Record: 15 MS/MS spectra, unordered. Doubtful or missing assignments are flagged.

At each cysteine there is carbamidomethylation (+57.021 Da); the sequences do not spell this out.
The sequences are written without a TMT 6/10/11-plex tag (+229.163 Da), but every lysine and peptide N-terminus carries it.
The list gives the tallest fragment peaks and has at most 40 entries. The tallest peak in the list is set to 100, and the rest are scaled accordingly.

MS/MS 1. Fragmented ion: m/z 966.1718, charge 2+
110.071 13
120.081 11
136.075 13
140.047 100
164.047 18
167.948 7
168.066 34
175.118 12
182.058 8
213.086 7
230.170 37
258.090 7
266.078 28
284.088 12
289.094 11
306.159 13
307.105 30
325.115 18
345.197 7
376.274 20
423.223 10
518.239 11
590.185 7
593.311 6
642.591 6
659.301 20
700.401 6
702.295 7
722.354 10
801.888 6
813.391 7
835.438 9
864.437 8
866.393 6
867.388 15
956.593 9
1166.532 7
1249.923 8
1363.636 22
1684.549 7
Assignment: unknown
Neutral mass: 1930.329 Da

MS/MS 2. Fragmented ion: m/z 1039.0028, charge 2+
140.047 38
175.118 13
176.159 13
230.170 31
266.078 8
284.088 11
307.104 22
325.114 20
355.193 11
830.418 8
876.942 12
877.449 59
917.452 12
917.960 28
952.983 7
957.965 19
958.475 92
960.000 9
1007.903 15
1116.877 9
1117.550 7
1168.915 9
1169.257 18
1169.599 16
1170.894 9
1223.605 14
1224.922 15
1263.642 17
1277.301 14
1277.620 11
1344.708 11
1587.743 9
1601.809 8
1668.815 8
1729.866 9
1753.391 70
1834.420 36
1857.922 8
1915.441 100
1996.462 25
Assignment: none found
Neutral mass: 2075.991 Da

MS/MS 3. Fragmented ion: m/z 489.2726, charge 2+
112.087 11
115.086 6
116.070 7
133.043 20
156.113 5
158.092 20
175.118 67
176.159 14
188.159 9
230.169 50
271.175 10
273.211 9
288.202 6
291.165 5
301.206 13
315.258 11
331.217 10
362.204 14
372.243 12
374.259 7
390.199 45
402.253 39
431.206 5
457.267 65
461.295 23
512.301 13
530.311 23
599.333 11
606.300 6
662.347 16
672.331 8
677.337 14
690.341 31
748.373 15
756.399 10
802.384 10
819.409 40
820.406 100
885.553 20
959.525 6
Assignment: AAASCLR
Conf.: 85%
Other contenders: something else [15%]
Mods: only the fixed ones | Calculated monoisotopic mass: 976.5327 Da | Error: -2.1 ppm | Neutral mass: 976.531 Da
Assigned peaks:
112.087 11 imm. R-17
115.086 6 none
116.070 7 none
133.043 20 imm. C(cam)
156.113 5 none
158.092 20 y1-17
175.118 67 y1
176.159 14 none
188.159 9 none
230.169 50 whole tag
271.175 10 y2-17
273.211 9 a1
288.202 6 y2
291.165 5 none
301.206 13 b1
315.258 11 none
331.217 10 none
362.204 14 none
372.243 12 b2
374.259 7 none
390.199 45 none
402.253 39 none
431.206 5 y3-17
457.267 65 none
461.295 23 none
512.301 13 b4-18
530.311 23 b4
599.333 11 none
606.300 6 y5
662.347 16 a5
672.331 8 b5-18
677.337 14 y6
690.341 31 b5
748.373 15 none
756.399 10 none
802.384 10 none
819.409 40 none
820.406 100 none
885.553 20 none
959.525 6 none

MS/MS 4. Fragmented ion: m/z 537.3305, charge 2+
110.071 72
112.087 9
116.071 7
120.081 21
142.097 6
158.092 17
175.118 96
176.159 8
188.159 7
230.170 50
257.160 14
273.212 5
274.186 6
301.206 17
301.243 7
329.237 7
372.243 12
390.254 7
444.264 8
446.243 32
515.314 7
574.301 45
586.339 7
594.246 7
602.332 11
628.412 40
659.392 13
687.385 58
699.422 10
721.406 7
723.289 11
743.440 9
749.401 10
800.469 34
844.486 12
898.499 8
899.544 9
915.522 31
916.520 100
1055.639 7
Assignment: TDQIIVR
Conf.: 90%
Other contenders: -
Mods: only the fixed ones | Calculated monoisotopic mass: 1072.6443 Da | Error: +2.0 ppm | Neutral mass: 1072.646 Da
Assigned peaks:
110.071 72 none
112.087 9 imm. R-17
116.071 7 none
120.081 21 none
142.097 6 none
158.092 17 y1-17
175.118 96 y1
176.159 8 none
188.159 7 none
230.170 50 whole tag
257.160 14 y2-17
273.212 5 none
274.186 6 y2
301.206 17 none
301.243 7 none
329.237 7 none
372.243 12 none
390.254 7 none
444.264 8 none
446.243 32 b2
515.314 7 none
574.301 45 b3
586.339 7 none
594.246 7 none
602.332 11 none
628.412 40 y5
659.392 13 a4
687.385 58 b4
699.422 10 none
721.406 7 none
723.289 11 none
743.440 9 y6
749.401 10 none
800.469 34 b5
844.486 12 none
898.499 8 none
899.544 9 b6
915.522 31 none
916.520 100 none
1055.639 7 none

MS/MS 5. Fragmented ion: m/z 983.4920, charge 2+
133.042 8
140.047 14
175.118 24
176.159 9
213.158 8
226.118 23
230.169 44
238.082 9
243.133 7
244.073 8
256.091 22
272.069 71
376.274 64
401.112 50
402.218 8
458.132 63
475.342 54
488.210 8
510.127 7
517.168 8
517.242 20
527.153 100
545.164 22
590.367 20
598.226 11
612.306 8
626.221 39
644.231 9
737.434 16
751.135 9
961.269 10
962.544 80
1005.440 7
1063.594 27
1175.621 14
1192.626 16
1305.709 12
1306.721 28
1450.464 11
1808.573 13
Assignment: no reliable match
Neutral mass: 1964.969 Da

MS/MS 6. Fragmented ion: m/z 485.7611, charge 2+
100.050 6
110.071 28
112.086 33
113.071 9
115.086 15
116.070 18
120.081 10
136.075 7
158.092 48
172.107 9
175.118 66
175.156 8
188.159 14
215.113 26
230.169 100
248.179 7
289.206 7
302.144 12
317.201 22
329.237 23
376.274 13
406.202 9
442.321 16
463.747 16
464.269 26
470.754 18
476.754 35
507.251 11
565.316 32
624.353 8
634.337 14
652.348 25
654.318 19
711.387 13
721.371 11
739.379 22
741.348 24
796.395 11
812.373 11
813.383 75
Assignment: FSTSSGR
Conf.: 30%
Other contenders: SFTSSGR [30%]; something else [40%]
The peaks leave doubt about the order of one residue pair.
Neutral mass: 969.508 Da
Assigned peaks for the first candidate:
100.050 6 none
110.071 28 none
112.086 33 imm. R-17
113.071 9 none
115.086 15 none
116.070 18 none
120.081 10 imm. F
136.075 7 none
158.092 48 y1-17
172.107 9 none
175.118 66 y1
175.156 8 none
188.159 14 none
215.113 26 y2-17
230.169 100 whole tag
248.179 7 none
289.206 7 none
302.144 12 y3-17
317.201 22 none
329.237 23 none
376.274 13 none
406.202 9 y4
442.321 16 none
463.747 16 none
464.269 26 b2
470.754 18 none
476.754 35 precursor-18(2+)
507.251 11 y5
565.316 32 b3
624.353 8 a4
634.337 14 b4-18
652.348 25 b4
654.318 19 none
711.387 13 a5
721.371 11 b5-18
739.379 22 b5
741.348 24 none
796.395 11 b6
812.373 11 none
813.383 75 none

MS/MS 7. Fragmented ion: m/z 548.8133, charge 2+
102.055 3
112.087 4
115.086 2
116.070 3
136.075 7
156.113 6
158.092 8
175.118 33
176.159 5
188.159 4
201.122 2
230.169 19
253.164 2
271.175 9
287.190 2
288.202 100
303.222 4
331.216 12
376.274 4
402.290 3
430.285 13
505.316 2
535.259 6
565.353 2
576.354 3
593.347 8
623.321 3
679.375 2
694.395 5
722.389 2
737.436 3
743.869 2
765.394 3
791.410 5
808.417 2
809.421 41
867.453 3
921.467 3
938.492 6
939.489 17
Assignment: TVYTDLR
Conf.: 90%
Other contenders: -
Mods: only the fixed ones | Calculated monoisotopic mass: 1095.6127 Da | Error: -0.6 ppm | Neutral mass: 1095.612 Da
Assigned peaks:
102.055 3 none
112.087 4 imm. R-17
115.086 2 none
116.070 3 none
136.075 7 imm. Y
156.113 6 none
158.092 8 y1-17
175.118 33 y1
176.159 5 none
188.159 4 none
201.122 2 none
230.169 19 whole tag
253.164 2 none
271.175 9 y2-17
287.190 2 none
288.202 100 y2
303.222 4 a1
331.216 12 b1
376.274 4 none
402.290 3 a2
430.285 13 b2
505.316 2 none
535.259 6 none
565.353 2 a3
576.354 3 none
593.347 8 b3
623.321 3 none
679.375 2 none
694.395 5 b4
722.389 2 none
737.436 3 none
743.869 2 none
765.394 3 none
791.410 5 b5-18
808.417 2 none
809.421 41 b5
867.453 3 none
921.467 3 none
938.492 6 none
939.489 17 none

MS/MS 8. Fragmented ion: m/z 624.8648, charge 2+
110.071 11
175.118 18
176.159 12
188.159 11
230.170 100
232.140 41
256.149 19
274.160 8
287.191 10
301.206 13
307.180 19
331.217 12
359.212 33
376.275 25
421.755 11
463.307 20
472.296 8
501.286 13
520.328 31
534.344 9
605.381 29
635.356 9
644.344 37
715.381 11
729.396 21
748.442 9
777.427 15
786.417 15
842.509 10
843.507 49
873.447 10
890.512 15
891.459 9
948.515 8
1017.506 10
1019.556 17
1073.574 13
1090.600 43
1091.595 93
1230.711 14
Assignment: ELGDAASK
Conf.: 90%
Other contenders: -
Mods: only the fixed ones | Calculated monoisotopic mass: 1247.7127 Da | Error: +1.9 ppm | Neutral mass: 1247.715 Da
Assigned peaks:
110.071 11 none
175.118 18 none
176.159 12 none
188.159 11 none
230.170 100 whole tag
232.140 41 none
256.149 19 none
274.160 8 none
287.191 10 none
301.206 13 none
307.180 19 none
331.217 12 a1
359.212 33 b1
376.275 25 y1
421.755 11 none
463.307 20 y2
472.296 8 b2
501.286 13 none
520.328 31 none
534.344 9 y3
605.381 29 y4
635.356 9 none
644.344 37 b4
715.381 11 b5
729.396 21 none
748.442 9 none
777.427 15 y6
786.417 15 b6
842.509 10 none
843.507 49 none
873.447 10 b7
890.512 15 y7
891.459 9 none
948.515 8 none
1017.506 10 none
1019.556 17 none
1073.574 13 none
1090.600 43 none
1091.595 93 none
1230.711 14 none

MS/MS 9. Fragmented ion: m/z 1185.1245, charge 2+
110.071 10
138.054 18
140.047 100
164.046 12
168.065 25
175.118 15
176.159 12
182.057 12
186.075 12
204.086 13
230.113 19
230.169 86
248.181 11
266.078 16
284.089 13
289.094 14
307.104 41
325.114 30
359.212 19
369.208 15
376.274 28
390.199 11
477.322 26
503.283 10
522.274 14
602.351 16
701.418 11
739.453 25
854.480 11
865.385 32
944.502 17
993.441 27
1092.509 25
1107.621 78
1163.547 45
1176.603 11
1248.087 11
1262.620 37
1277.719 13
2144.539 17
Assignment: EYNNDQVAVPGVDYVTK
Conf.: 99%
Other contenders: -
Mods: only the fixed ones | Calculated monoisotopic mass: 2368.2316 Da | Error: +1.2 ppm | Neutral mass: 2368.234 Da
Assigned peaks:
110.071 10 none
138.054 18 none
140.047 100 none
164.046 12 none
168.065 25 none
175.118 15 none
176.159 12 none
182.057 12 none
186.075 12 none
204.086 13 none
230.113 19 none
230.169 86 whole tag
248.181 11 none
266.078 16 none
284.089 13 none
289.094 14 none
307.104 41 none
325.114 30 none
359.212 19 b1
369.208 15 none
376.274 28 y1
390.199 11 none
477.322 26 y2
503.283 10 none
522.274 14 b2
602.351 16 none
701.418 11 none
739.453 25 y4
854.480 11 y5
865.385 32 b5
944.502 17 none
993.441 27 b6
1092.509 25 b7
1107.621 78 y8
1163.547 45 b8
1176.603 11 precursor-17(2+)
1248.087 11 none
1262.620 37 b9
1277.719 13 y10
2144.539 17 none

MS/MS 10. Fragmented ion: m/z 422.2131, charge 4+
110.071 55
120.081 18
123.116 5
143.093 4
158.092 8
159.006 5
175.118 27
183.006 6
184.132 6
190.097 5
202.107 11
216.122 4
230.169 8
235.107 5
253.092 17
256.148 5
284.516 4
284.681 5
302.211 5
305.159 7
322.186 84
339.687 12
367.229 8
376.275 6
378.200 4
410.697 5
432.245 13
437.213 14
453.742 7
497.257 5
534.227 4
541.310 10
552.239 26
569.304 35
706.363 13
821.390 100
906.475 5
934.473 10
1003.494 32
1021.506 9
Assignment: MAHHDLSIDDFR
Conf.: 99%
Other contenders: -
Mods: only the fixed ones | Calculated monoisotopic mass: 1684.8194 Da | Error: +2.3 ppm | Neutral mass: 1684.823 Da
Assigned peaks:
110.071 55 imm. H
120.081 18 imm. F
123.116 5 none
143.093 4 none
158.092 8 y1-17
159.006 5 none
175.118 27 y1
183.006 6 none
184.132 6 none
190.097 5 none
202.107 11 none
216.122 4 none
230.169 8 whole tag
235.107 5 none
253.092 17 int HD
256.148 5 none
284.516 4 none
284.681 5 none
302.211 5 none
305.159 7 y2-17
322.186 84 y2
339.687 12 none
367.229 8 none
376.275 6 none
378.200 4 none
410.697 5 none
432.245 13 b2
437.213 14 y3
453.742 7 none
497.257 5 none
534.227 4 y4-18
541.310 10 a3
552.239 26 y4
569.304 35 b3
706.363 13 b4
821.390 100 b5
906.475 5 a6
934.473 10 b6
1003.494 32 b7-18
1021.506 9 b7

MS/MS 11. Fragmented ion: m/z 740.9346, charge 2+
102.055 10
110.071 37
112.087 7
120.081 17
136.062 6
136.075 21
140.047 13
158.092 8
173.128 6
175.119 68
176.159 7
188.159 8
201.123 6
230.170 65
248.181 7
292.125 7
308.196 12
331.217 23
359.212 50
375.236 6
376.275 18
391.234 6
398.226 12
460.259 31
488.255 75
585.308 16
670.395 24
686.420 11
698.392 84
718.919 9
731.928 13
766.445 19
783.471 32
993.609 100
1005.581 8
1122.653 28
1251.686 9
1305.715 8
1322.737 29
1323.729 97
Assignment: EEPLPPITSLR
Conf.: 98%
Other contenders: -
Mods: only the fixed ones | Calculated monoisotopic mass: 1479.8500 Da | Error: +3.1 ppm | Neutral mass: 1479.855 Da
Assigned peaks:
102.055 10 imm. E
110.071 37 none
112.087 7 imm. R-17
120.081 17 none
136.062 6 none
136.075 21 none
140.047 13 none
158.092 8 y1-17
173.128 6 int SL-28
175.119 68 y1
176.159 7 none
188.159 8 none
201.123 6 int SL
230.170 65 whole tag
248.181 7 none
292.125 7 none
308.196 12 int PLP
331.217 23 a1
359.212 50 b1
375.236 6 y3
376.275 18 none
391.234 6 none
398.226 12 none
460.259 31 a2
488.255 75 b2
585.308 16 b3
670.395 24 a4
686.420 11 y6
698.392 84 b4
718.919 9 none
731.928 13 precursor-18(2+)
766.445 19 y7-17
783.471 32 y7
993.609 100 y9
1005.581 8 b7
1122.653 28 y10
1251.686 9 none
1305.715 8 none
1322.737 29 none
1323.729 97 none

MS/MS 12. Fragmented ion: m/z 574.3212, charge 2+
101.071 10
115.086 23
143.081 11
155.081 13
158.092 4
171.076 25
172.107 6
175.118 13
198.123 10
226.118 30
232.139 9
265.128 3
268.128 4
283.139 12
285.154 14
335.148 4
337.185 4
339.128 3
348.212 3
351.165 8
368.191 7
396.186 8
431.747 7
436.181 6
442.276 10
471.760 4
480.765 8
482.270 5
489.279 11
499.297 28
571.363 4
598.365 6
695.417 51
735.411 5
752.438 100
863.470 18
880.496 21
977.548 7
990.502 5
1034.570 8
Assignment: ELVIECR
Conf.: 40%
Other contenders: something else [60%]
Neutral mass: 1146.628 Da
Assigned peaks:
101.071 10 none
115.086 23 none
143.081 11 none
155.081 13 none
158.092 4 y1-17
171.076 25 none
172.107 6 none
175.118 13 y1
198.123 10 none
226.118 30 none
232.139 9 none
265.128 3 none
268.128 4 none
283.139 12 none
285.154 14 none
335.148 4 y2
337.185 4 none
339.128 3 none
348.212 3 none
351.165 8 none
368.191 7 none
396.186 8 none
431.747 7 none
436.181 6 none
442.276 10 none
471.760 4 none
480.765 8 none
482.270 5 none
489.279 11 none
499.297 28 none
571.363 4 b3
598.365 6 none
695.417 51 none
735.411 5 none
752.438 100 none
863.470 18 none
880.496 21 none
977.548 7 none
990.502 5 none
1034.570 8 none

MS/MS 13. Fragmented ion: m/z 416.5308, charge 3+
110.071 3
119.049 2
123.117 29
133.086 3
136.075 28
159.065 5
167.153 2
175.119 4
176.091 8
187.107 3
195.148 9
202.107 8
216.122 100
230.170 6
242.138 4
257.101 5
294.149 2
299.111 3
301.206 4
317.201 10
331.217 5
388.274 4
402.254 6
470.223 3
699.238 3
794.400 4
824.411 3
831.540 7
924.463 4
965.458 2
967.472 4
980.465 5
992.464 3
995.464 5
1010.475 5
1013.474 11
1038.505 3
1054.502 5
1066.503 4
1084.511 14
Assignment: none found
Neutral mass: 1246.571 Da

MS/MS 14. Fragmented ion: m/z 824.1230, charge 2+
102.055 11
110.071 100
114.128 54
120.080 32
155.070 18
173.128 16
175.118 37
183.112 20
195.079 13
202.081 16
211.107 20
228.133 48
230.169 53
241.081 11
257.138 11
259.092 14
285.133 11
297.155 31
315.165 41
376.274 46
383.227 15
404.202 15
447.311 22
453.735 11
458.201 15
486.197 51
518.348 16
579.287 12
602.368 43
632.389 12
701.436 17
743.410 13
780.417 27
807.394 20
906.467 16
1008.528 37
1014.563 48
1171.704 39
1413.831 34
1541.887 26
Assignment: unknown
Neutral mass: 1646.231 Da

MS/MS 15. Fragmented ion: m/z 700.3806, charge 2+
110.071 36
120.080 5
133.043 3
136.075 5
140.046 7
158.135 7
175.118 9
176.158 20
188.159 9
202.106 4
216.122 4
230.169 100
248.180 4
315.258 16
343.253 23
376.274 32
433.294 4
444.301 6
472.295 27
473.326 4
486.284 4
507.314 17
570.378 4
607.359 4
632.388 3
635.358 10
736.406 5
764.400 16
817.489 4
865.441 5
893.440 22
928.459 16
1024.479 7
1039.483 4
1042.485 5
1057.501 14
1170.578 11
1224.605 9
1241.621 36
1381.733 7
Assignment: LEYEEMK
Conf.: 90%
Other contenders: -
Mods: only the fixed ones | Calculated monoisotopic mass: 1398.7470 Da | Error: -0.3 ppm | Neutral mass: 1398.747 Da
Assigned peaks:
110.071 36 none
120.080 5 none
133.043 3 none
136.075 5 imm. Y
140.046 7 none
158.135 7 none
175.118 9 none
176.158 20 none
188.159 9 none
202.106 4 none
216.122 4 none
230.169 100 whole tag
248.180 4 none
315.258 16 a1
343.253 23 b1
376.274 32 y1
433.294 4 none
444.301 6 a2
472.295 27 b2
473.326 4 none
486.284 4 none
507.314 17 y2
570.378 4 none
607.359 4 a3
632.388 3 none
635.358 10 b3
736.406 5 a4
764.400 16 b4
817.489 4 none
865.441 5 a5
893.440 22 b5
928.459 16 y5
1024.479 7 b6
1039.483 4 y6-18
1042.485 5 none
1057.501 14 y6
1170.578 11 none
1224.605 9 none
1241.621 36 none
1381.733 7 none

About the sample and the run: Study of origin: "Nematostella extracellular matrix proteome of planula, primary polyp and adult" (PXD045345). Source species: Nematostella vectensis. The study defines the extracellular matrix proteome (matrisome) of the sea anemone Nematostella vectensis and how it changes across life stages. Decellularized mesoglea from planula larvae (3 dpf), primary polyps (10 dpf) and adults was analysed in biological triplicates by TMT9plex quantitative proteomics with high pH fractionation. Protease used: trypsin. Data acquired on Q Exactive.